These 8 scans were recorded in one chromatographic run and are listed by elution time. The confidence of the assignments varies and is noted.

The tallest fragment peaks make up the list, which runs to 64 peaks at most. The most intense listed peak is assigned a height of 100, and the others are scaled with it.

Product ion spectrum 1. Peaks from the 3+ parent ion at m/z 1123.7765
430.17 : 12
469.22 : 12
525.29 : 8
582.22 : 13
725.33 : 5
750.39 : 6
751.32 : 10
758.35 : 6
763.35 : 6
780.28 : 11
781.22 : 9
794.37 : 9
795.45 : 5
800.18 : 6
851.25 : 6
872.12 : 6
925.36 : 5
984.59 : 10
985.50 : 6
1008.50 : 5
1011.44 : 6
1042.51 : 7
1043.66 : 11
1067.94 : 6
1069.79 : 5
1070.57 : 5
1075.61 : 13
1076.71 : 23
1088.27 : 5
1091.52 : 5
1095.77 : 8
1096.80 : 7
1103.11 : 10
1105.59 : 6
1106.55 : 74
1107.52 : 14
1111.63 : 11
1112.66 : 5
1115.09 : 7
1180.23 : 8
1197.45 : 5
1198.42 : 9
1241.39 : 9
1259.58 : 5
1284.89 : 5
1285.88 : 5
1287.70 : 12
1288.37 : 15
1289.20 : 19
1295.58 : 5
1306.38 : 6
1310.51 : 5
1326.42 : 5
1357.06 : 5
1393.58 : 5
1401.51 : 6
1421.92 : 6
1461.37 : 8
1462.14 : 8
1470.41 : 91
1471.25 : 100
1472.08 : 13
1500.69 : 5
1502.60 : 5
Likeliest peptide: DSQVPGPIGC[+57.0215]N[+0.9840]C[+57.0215]DPQGSVSSQ[+0.9840]C[+57.0215]DAAGQC[+57.0215]QC[+57.0215]K 0.50; DSQVPGPIGC[+57.0215]NC[+57.0215]DPQ[+0.9840]GSVSSQ[+0.9840]C[+57.0215]DAAGQC[+57.0215]QC[+57.0215]K 0.20; DSQVPGPIGC[+57.0215]N[+0.9840]C[+57.0215]DPQGSVSSQC[+57.0215]DAAGQC[+57.0215]Q[+0.9840]C[+57.0215]K 0.05; DSQVPGPIGC[+57.0215]N[+0.9840]C[+57.0215]DPQGSVSSQC[+57.0215]DAAGQ[+0.9840]C[+57.0215]QC[+57.0215]K 0.05
Marked peaks (best match):
430.17 : 12 (b4)
469.22 : 12 (?)
525.29 : 8 (?)
582.22 : 13 (?)
725.33 : 5 (?)
750.39 : 6 (?)
751.32 : 10 (?)
758.35 : 6 (?)
763.35 : 6 (y6-NH3)
780.28 : 11 (y6)
781.22 : 9 (?)
794.37 : 9 (b8)
795.45 : 5 (b8+i)
800.18 : 6 (?)
851.25 : 6 (?)
872.12 : 6 (?)
925.36 : 5 (?)
984.59 : 10 (?)
985.50 : 6 (?)
1008.50 : 5 (?)
1011.44 : 6 (b10)
1042.51 : 7 (y19^2)
1043.66 : 11 (?)
1067.94 : 6 (?)
1069.79 : 5 (?)
1070.57 : 5 (?)
1075.61 : 13 (?)
1076.71 : 23 (?)
1088.27 : 5 (?)
1091.52 : 5 (?)
1095.77 : 8 (?)
1096.80 : 7 (?)
1103.11 : 10 (?)
1105.59 : 6 (?)
1106.55 : 74 (?)
1107.52 : 14 (?)
1111.63 : 11 (?)
1112.66 : 5 (?)
1115.09 : 7 (?)
1180.23 : 8 (?)
1197.45 : 5 (y10)
1198.42 : 9 (?)
1241.39 : 9 (?)
1259.58 : 5 (?)
1284.89 : 5 (?)
1285.88 : 5 (?)
1287.70 : 12 (?)
1288.37 : 15 (y23^2)
1289.20 : 19 (?)
1295.58 : 5 (b25^2)
1306.38 : 6 (?)
1310.51 : 5 (?)
1326.42 : 5 (y11)
1357.06 : 5 (?)
1393.58 : 5 (y25^2)
1401.51 : 6 (b13)
1421.92 : 6 (?)
1461.37 : 8 (?)
1462.14 : 8 (?)
1470.41 : 91 (y27^2)
1471.25 : 100 (?)
1472.08 : 13 (?)
1500.69 : 5 (y13)
1502.60 : 5 (?)

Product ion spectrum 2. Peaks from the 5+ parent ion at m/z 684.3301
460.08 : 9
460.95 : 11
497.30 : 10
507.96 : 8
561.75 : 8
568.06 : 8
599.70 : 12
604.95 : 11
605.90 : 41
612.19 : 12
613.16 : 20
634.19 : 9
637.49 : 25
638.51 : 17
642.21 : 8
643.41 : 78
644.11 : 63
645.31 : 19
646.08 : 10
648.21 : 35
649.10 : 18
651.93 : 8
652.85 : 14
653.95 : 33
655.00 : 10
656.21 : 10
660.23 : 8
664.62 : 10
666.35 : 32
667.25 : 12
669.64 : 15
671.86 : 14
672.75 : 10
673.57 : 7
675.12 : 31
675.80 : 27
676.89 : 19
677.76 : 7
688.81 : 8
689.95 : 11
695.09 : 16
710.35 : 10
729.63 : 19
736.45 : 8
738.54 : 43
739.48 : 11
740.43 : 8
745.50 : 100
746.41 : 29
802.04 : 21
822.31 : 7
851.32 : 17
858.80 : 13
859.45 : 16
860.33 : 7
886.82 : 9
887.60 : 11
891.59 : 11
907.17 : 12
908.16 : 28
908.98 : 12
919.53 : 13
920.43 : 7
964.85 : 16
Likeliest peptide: VSIHSLGHM[+15.9949]TPVLSPQNLLSC[+57.0215]DTHQQQGC[+57.0215]R via the M+1 peak 0.50
Marked peaks:
460.08 : 9 (?)
460.95 : 11 (?)
497.30 : 10 (?)
507.96 : 8 (?)
561.75 : 8 (?)
568.06 : 8 (?)
599.70 : 12 (?)
604.95 : 11 (?)
605.90 : 41 (b17^3)
612.19 : 12 (?)
613.16 : 20 (?)
634.19 : 9 (?)
637.49 : 25 (?)
638.51 : 17 (?)
642.21 : 8 (?)
643.41 : 78 (b18^3)
644.11 : 63 (?)
645.31 : 19 (?)
646.08 : 10 (?)
648.21 : 35 (y5)
649.10 : 18 (y5+i)
651.93 : 8 (?)
652.85 : 14 (?)
653.95 : 33 (?)
655.00 : 10 (?)
656.21 : 10 (?)
660.23 : 8 (?)
664.62 : 10 (?)
666.35 : 32 (?)
667.25 : 12 (?)
669.64 : 15 (?)
671.86 : 14 (?)
672.75 : 10 (?)
673.57 : 7 (?)
675.12 : 31 (?)
675.80 : 27 (?)
676.89 : 19 (?)
677.76 : 7 (?)
688.81 : 8 (y11^2)
689.95 : 11 (?)
695.09 : 16 (b13^2)
710.35 : 10 (?)
729.63 : 19 (?)
736.45 : 8 (?)
738.54 : 43 (b14^2)
739.48 : 11 (?)
740.43 : 8 (?)
745.50 : 100 (y12^2)
746.41 : 29 (?)
802.04 : 21 (?)
822.31 : 7 (?)
851.32 : 17 (?)
858.80 : 13 (?)
859.45 : 16 (?)
860.33 : 7 (?)
886.82 : 9 (?)
887.60 : 11 (?)
891.59 : 11 (?)
907.17 : 12 (?)
908.16 : 28 (b17^2)
908.98 : 12 (?)
919.53 : 13 (?)
920.43 : 7 (?)
964.85 : 16 (b18^2)

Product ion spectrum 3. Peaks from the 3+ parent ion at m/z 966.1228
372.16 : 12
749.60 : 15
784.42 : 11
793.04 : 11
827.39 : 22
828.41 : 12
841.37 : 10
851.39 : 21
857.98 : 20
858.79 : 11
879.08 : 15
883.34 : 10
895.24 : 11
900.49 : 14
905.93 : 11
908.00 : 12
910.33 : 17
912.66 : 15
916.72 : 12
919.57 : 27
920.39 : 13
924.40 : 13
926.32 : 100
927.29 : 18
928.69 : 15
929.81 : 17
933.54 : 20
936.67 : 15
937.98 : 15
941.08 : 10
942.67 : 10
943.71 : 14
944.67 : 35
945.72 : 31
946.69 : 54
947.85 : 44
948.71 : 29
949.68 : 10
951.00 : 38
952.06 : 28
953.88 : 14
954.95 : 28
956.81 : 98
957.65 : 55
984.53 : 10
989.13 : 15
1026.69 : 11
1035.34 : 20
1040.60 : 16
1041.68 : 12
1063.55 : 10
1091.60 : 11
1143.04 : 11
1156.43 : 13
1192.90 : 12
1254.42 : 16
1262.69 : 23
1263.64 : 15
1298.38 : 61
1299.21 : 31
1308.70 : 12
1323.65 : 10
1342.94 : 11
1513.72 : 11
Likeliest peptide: NHKEEMSQLTGQN[+0.9840]SGDVNVEINVAPGK 0.40; NHKEEMSQLTGQNSGDVN[+0.9840]VEINVAPGK 0.30; NHKEEMSQLTGQ[+0.9840]NSGDVNVEINVAPGK 0.05; NHKEEMSQLTGQNSGDVNVEIN[+0.9840]VAPGK 0.05
Protein's organism: Homo sapiens
Marked peaks (best match):
372.16 : 12 (y4)
749.60 : 15 (b13^2)
784.42 : 11 (b14-H2O^2)
793.04 : 11 (?)
827.39 : 22 (y8)
828.41 : 12 (y8+i)
841.37 : 10 (?)
851.39 : 21 (?)
857.98 : 20 (?)
858.79 : 11 (?)
879.08 : 15 (?)
883.34 : 10 (?)
895.24 : 11 (?)
900.49 : 14 (y18^2)
905.93 : 11 (?)
908.00 : 12 (?)
910.33 : 17 (?)
912.66 : 15 (?)
916.72 : 12 (?)
919.57 : 27 (?)
920.39 : 13 (?)
924.40 : 13 (?)
926.32 : 100 (y9)
927.29 : 18 (y9+i)
928.69 : 15 (?)
929.81 : 17 (?)
933.54 : 20 (?)
936.67 : 15 (?)
937.98 : 15 (?)
941.08 : 10 (?)
942.67 : 10 (?)
943.71 : 14 (?)
944.67 : 35 (?)
945.72 : 31 (?)
946.69 : 54 (?)
947.85 : 44 (?)
948.71 : 29 (?)
949.68 : 10 (?)
951.00 : 38 (?)
952.06 : 28 (?)
953.88 : 14 (?)
954.95 : 28 (?)
956.81 : 98 (y19^2)
957.65 : 55 (?)
984.53 : 10 (?)
989.13 : 15 (?)
1026.69 : 11 (?)
1035.34 : 20 (b19^2)
1040.60 : 16 (y10)
1041.68 : 12 (y10+i)
1063.55 : 10 (?)
1091.60 : 11 (?)
1143.04 : 11 (?)
1156.43 : 13 (b21^2)
1192.90 : 12 (?)
1254.42 : 16 (?)
1262.69 : 23 (?)
1263.64 : 15 (?)
1298.38 : 61 (b24^2)
1299.21 : 31 (?)
1308.70 : 12 (?)
1323.65 : 10 (?)
1342.94 : 11 (?)
1513.72 : 11 (y15)

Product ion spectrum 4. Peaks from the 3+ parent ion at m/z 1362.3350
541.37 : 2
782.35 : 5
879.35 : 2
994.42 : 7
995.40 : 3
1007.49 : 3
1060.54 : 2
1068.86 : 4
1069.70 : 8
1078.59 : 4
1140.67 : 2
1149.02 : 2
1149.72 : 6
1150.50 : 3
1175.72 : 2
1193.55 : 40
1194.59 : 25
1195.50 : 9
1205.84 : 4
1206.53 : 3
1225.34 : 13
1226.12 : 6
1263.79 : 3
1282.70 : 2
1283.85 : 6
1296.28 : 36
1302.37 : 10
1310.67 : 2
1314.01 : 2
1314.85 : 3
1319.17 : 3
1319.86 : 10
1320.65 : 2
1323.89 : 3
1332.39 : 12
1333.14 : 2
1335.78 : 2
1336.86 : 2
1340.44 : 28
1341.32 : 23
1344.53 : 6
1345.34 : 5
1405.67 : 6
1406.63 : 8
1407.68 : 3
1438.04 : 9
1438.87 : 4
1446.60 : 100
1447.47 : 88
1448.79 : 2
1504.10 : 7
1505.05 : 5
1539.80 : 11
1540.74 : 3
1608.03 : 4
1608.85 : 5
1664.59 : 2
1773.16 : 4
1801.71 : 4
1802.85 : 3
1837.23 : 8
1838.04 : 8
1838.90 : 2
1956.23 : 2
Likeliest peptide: KAPDAGGC[+57.0215]LHADPDLGVLC[+57.0215]PTGC[+57.0215]QLQEALLQQ[+0.9840]ERPIR 0.30; KAPDAGGC[+57.0215]LHADPDLGVLC[+57.0215]PTGC[+57.0215]QLQEALLQ[+0.9840]QERPIR 0.20; KAPDAGGC[+57.0215]LHADPDLGVLC[+57.0215]PTGC[+57.0215]QLQ[+0.9840]EALLQQERPIR 0.20; KAPDAGGC[+57.0215]LHADPDLGVLC[+57.0215]PTGC[+57.0215]Q[+0.9840]LQEALLQQERPIR 0.15
Protein's organism: Homo sapiens
Marked peaks (best match):
541.37 : 2 (y4)
782.35 : 5 (?)
879.35 : 2 (?)
994.42 : 7 (?)
995.40 : 3 (?)
1007.49 : 3 (b10)
1060.54 : 2 (?)
1068.86 : 4 (?)
1069.70 : 8 (y18^2)
1078.59 : 4 (b11)
1140.67 : 2 (?)
1149.02 : 2 (?)
1149.72 : 6 (y19^2)
1150.50 : 3 (?)
1175.72 : 2 (?)
1193.55 : 40 (b12)
1194.59 : 25 (b12+i)
1195.50 : 9 (?)
1205.84 : 4 (?)
1206.53 : 3 (?)
1225.34 : 13 (y33^3)
1226.12 : 6 (?)
1263.79 : 3 (y34^3)
1282.70 : 2 (?)
1283.85 : 6 (?)
1296.28 : 36 (y35^3)
1302.37 : 10 (b25^2)
1310.67 : 2 (?)
1314.01 : 2 (?)
1314.85 : 3 (?)
1319.17 : 3 (?)
1319.86 : 10 (y36^3)
1320.65 : 2 (?)
1323.89 : 3 (?)
1332.39 : 12 (?)
1333.14 : 2 (?)
1335.78 : 2 (y11-H2O)
1336.86 : 2 (?)
1340.44 : 28 (y23^2)
1341.32 : 23 (?)
1344.53 : 6 (?)
1345.34 : 5 (?)
1405.67 : 6 (b14)
1406.63 : 8 (?)
1407.68 : 3 (?)
1438.04 : 9 (y25-H2O^2 or y25-NH3^2)
1438.87 : 4 (?)
1446.60 : 100 (y25^2)
1447.47 : 88 (?)
1448.79 : 2 (?)
1504.10 : 7 (?)
1505.05 : 5 (?)
1539.80 : 11 (y27^2)
1540.74 : 3 (?)
1608.03 : 4 (?)
1608.85 : 5 (?)
1664.59 : 2 (?)
1773.16 : 4 (?)
1801.71 : 4 (?)
1802.85 : 3 (?)
1837.23 : 8 (?)
1838.04 : 8 (?)
1838.90 : 2 (?)
1956.23 : 2 (b36^2)

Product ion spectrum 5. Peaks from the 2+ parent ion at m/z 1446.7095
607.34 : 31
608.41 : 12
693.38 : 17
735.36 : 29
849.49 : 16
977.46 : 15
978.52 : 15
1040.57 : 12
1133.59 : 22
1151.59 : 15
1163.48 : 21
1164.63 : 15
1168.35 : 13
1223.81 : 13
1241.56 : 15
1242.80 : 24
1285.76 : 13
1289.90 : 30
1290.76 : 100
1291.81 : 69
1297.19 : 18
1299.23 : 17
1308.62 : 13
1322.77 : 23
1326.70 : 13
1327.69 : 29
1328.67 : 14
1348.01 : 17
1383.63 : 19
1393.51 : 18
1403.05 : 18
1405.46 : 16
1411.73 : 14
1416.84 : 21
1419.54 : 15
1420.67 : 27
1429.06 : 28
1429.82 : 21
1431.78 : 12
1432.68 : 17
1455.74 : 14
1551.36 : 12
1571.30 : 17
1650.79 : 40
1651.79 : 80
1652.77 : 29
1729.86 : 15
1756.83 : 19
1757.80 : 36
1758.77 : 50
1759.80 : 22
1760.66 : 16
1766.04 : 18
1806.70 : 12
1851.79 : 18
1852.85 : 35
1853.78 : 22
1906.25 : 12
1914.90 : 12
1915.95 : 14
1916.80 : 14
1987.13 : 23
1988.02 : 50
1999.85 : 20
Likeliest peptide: KASYSGVSLFSNPVQ[+0.9840]YWEIQPSTFR 0.55; KASYSGVSLFSNPVQYWEIQ[+0.9840]PSTFR 0.30
Protein's organism: Homo sapiens
Marked peaks (best match):
607.34 : 31 (y5)
608.41 : 12 (y5+i)
693.38 : 17 (b7)
735.36 : 29 (y6)
849.49 : 16 (?)
977.46 : 15 (y8)
978.52 : 15 (?)
1040.57 : 12 (b10)
1133.59 : 22 (?)
1151.59 : 15 (?)
1163.48 : 21 (y9)
1164.63 : 15 (y9+i)
1168.35 : 13 (?)
1223.81 : 13 (?)
1241.56 : 15 (b12)
1242.80 : 24 (?)
1285.76 : 13 (?)
1289.90 : 30 (?)
1290.76 : 100 (?)
1291.81 : 69 (?)
1297.19 : 18 (?)
1299.23 : 17 (?)
1308.62 : 13 (y10-H2O)
1322.77 : 23 (?)
1326.70 : 13 (y10)
1327.69 : 29 (?)
1328.67 : 14 (?)
1348.01 : 17 (?)
1383.63 : 19 (?)
1393.51 : 18 (?)
1403.05 : 18 (?)
1405.46 : 16 (?)
1411.73 : 14 (?)
1416.84 : 21 (?)
1419.54 : 15 (?)
1420.67 : 27 (b14-NH3)
1429.06 : 28 (?)
1429.82 : 21 (?)
1431.78 : 12 (?)
1432.68 : 17 (?)
1455.74 : 14 (y11)
1551.36 : 12 (?)
1571.30 : 17 (?)
1650.79 : 40 (?)
1651.79 : 80 (y13)
1652.77 : 29 (y13+i)
1729.86 : 15 (b16)
1756.83 : 19 (?)
1757.80 : 36 (?)
1758.77 : 50 (?)
1759.80 : 22 (?)
1760.66 : 16 (?)
1766.04 : 18 (?)
1806.70 : 12 (?)
1851.79 : 18 (?)
1852.85 : 35 (y15)
1853.78 : 22 (y15+i)
1906.25 : 12 (?)
1914.90 : 12 (?)
1915.95 : 14 (?)
1916.80 : 14 (?)
1987.13 : 23 (?)
1988.02 : 50 (?)
1999.85 : 20 (y16)

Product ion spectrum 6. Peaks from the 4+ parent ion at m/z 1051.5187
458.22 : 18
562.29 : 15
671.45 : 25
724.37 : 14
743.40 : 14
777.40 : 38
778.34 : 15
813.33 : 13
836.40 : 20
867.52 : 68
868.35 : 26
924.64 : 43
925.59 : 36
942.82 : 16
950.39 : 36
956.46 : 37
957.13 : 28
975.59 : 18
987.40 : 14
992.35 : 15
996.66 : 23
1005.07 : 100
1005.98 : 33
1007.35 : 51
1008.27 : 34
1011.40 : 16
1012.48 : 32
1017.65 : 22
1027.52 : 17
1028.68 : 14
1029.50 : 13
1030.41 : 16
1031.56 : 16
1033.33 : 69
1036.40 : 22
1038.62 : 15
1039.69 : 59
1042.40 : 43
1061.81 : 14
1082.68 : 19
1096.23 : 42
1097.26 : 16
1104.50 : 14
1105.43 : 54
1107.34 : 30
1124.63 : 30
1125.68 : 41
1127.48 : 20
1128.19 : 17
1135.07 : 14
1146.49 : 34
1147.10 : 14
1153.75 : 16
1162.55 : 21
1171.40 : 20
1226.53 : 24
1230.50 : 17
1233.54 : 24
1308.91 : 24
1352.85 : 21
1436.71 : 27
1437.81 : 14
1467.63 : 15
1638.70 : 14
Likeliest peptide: YTLSYTAGPQGSPLSDPDVQITGN[+0.9840]NIM[+15.9949]LVASQPALQGPER 0.45; YTLSYTAGPQGSPLSDPDVQITGNN[+0.9840]IM[+15.9949]LVASQPALQGPER 0.40
Protein's organism: Homo sapiens
Marked peaks (best match):
458.22 : 18 (y4)
562.29 : 15 (?)
671.45 : 25 (?)
724.37 : 14 (?)
743.40 : 14 (?)
777.40 : 38 (?)
778.34 : 15 (?)
813.33 : 13 (?)
836.40 : 20 (?)
867.52 : 68 (y8)
868.35 : 26 (y8+i)
924.64 : 43 (?)
925.59 : 36 (?)
942.82 : 16 (?)
950.39 : 36 (?)
956.46 : 37 (y18^2)
957.13 : 28 (?)
975.59 : 18 (?)
987.40 : 14 (?)
992.35 : 15 (?)
996.66 : 23 (?)
1005.07 : 100 (?)
1005.98 : 33 (?)
1007.35 : 51 (y19^2)
1008.27 : 34 (?)
1011.40 : 16 (?)
1012.48 : 32 (?)
1017.65 : 22 (?)
1027.52 : 17 (?)
1028.68 : 14 (?)
1029.50 : 13 (?)
1030.41 : 16 (?)
1031.56 : 16 (?)
1033.33 : 69 (?)
1036.40 : 22 (?)
1038.62 : 15 (?)
1039.69 : 59 (b20^2)
1042.40 : 43 (?)
1061.81 : 14 (?)
1082.68 : 19 (y10 or b10)
1096.23 : 42 (b21^2)
1097.26 : 16 (?)
1104.50 : 14 (?)
1105.43 : 54 (?)
1107.34 : 30 (?)
1124.63 : 30 (?)
1125.68 : 41 (?)
1127.48 : 20 (y21^2)
1128.19 : 17 (?)
1135.07 : 14 (?)
1146.49 : 34 (b22^2)
1147.10 : 14 (?)
1153.75 : 16 (y11)
1162.55 : 21 (?)
1171.40 : 20 (?)
1226.53 : 24 (b12)
1230.50 : 17 (?)
1233.54 : 24 (?)
1308.91 : 24 (?)
1352.85 : 21 (?)
1436.71 : 27 (b14)
1437.81 : 14 (b14+i)
1467.63 : 15 (?)
1638.70 : 14 (b16)

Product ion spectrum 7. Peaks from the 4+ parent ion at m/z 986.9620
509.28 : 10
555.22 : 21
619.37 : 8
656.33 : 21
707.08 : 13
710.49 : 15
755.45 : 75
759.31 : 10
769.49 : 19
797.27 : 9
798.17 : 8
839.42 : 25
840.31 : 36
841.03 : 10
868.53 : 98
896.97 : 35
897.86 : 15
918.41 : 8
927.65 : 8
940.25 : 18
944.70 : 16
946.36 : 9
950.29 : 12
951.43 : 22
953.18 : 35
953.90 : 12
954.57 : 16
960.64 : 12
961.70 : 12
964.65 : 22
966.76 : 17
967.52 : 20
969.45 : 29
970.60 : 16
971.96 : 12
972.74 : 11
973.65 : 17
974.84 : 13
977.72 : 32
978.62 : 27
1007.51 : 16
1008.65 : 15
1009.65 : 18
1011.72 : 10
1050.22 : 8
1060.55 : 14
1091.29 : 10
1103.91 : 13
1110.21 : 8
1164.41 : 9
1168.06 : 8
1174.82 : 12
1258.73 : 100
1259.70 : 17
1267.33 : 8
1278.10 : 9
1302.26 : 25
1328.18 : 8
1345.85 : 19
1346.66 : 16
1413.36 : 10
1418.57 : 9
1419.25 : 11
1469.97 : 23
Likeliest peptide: C[+57.0215]PDYTC[+57.0215]PITFSSPADITILLDGSASVGSHN[+0.9840]FDTTKR 0.65
Marked peaks:
509.28 : 10 (?)
555.22 : 21 (?)
619.37 : 8 (?)
656.33 : 21 (?)
707.08 : 13 (?)
710.49 : 15 (?)
755.45 : 75 (?)
759.31 : 10 (?)
769.49 : 19 (?)
797.27 : 9 (b6)
798.17 : 8 (?)
839.42 : 25 (?)
840.31 : 36 (y16^2)
841.03 : 10 (?)
868.53 : 98 (y25^3)
896.97 : 35 (y17^2)
897.86 : 15 (?)
918.41 : 8 (?)
927.65 : 8 (?)
940.25 : 18 (?)
944.70 : 16 (?)
946.36 : 9 (?)
950.29 : 12 (?)
951.43 : 22 (?)
953.18 : 35 (y18^2)
953.90 : 12 (?)
954.57 : 16 (?)
960.64 : 12 (?)
961.70 : 12 (?)
964.65 : 22 (?)
966.76 : 17 (?)
967.52 : 20 (?)
969.45 : 29 (?)
970.60 : 16 (?)
971.96 : 12 (?)
972.74 : 11 (?)
973.65 : 17 (?)
974.84 : 13 (?)
977.72 : 32 (?)
978.62 : 27 (?)
1007.51 : 16 (b8)
1008.65 : 15 (?)
1009.65 : 18 (?)
1011.72 : 10 (?)
1050.22 : 8 (?)
1060.55 : 14 (y20^2)
1091.29 : 10 (?)
1103.91 : 13 (?)
1110.21 : 8 (?)
1164.41 : 9 (?)
1168.06 : 8 (?)
1174.82 : 12 (y22^2)
1258.73 : 100 (y24^2)
1259.70 : 17 (?)
1267.33 : 8 (?)
1278.10 : 9 (?)
1302.26 : 25 (y25^2)
1328.18 : 8 (?)
1345.85 : 19 (y26^2)
1346.66 : 16 (?)
1413.36 : 10 (?)
1418.57 : 9 (?)
1419.25 : 11 (y27^2)
1469.97 : 23 (y28^2)

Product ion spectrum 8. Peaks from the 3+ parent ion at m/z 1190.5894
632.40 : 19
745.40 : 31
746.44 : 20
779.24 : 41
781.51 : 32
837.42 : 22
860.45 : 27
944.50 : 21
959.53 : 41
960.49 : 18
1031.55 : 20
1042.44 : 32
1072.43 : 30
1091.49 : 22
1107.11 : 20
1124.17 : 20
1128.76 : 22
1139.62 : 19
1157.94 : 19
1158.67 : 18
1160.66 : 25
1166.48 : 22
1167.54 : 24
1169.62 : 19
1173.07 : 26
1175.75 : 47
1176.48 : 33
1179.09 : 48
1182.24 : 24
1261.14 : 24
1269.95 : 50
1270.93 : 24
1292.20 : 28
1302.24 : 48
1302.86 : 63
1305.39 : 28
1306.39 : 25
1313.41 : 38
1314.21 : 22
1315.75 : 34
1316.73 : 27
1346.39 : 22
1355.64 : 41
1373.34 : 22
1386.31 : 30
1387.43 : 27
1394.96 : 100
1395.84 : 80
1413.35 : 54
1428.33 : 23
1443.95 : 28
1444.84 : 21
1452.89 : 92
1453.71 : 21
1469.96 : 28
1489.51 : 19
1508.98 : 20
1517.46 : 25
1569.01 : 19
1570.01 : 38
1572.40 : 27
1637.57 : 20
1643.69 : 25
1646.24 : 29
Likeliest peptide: GPAAIQKN[+0.9840]YSPYYNTIDDLKDQ[+0.9840]IVDLTVGNNK 0.70; GPAAIQKN[+0.9840]YSPYYN[+0.9840]TIDDLKDQIVDLTVGNNK 0.20; GPAAIQ[+0.9840]KNYSPYYNTIDDLKDQ[+0.9840]IVDLTVGNNK 0.10
Protein's organism: Homo sapiens
Marked peaks (best match):
632.40 : 19 (y6)
745.40 : 31 (y7)
746.44 : 20 (?)
779.24 : 41 (?)
781.51 : 32 (b8)
837.42 : 22 (?)
860.45 : 27 (y8)
944.50 : 21 (b9)
959.53 : 41 (y9)
960.49 : 18 (y9+i)
1031.55 : 20 (b10)
1042.44 : 32 (?)
1072.43 : 30 (y10)
1091.49 : 22 (?)
1107.11 : 20 (?)
1124.17 : 20 (?)
1128.76 : 22 (b11)
1139.62 : 19 (?)
1157.94 : 19 (?)
1158.67 : 18 (?)
1160.66 : 25 (?)
1166.48 : 22 (?)
1167.54 : 24 (?)
1169.62 : 19 (?)
1173.07 : 26 (?)
1175.75 : 47 (?)
1176.48 : 33 (?)
1179.09 : 48 (?)
1182.24 : 24 (?)
1261.14 : 24 (?)
1269.95 : 50 (y22^2)
1270.93 : 24 (?)
1292.20 : 28 (?)
1302.24 : 48 (?)
1302.86 : 63 (?)
1305.39 : 28 (?)
1306.39 : 25 (?)
1313.41 : 38 (y23^2)
1314.21 : 22 (?)
1315.75 : 34 (?)
1316.73 : 27 (?)
1346.39 : 22 (?)
1355.64 : 41 (b24^2)
1373.34 : 22 (?)
1386.31 : 30 (?)
1387.43 : 27 (?)
1394.96 : 100 (y24^2)
1395.84 : 80 (?)
1413.35 : 54 (b25^2)
1428.33 : 23 (?)
1443.95 : 28 (?)
1444.84 : 21 (?)
1452.89 : 92 (y25^2)
1453.71 : 21 (?)
1469.96 : 28 (b26^2)
1489.51 : 19 (?)
1508.98 : 20 (?)
1517.46 : 25 (?)
1569.01 : 19 (?)
1570.01 : 38 (b28^2)
1572.40 : 27 (?)
1637.57 : 20 (y28^2)
1643.69 : 25 (?)
1646.24 : 29 (?)

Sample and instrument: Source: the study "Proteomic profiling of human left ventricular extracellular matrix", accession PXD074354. The sample derives from Homo sapiens. Experimental condition: material: decellularized left ventricular extracellular matrix (pooled). The proteins were cleaved with trypsin. Run on LTQ Orbitrap, fragmented with CID. Fragment masses are of low resolution, good to about 0.5 m/z.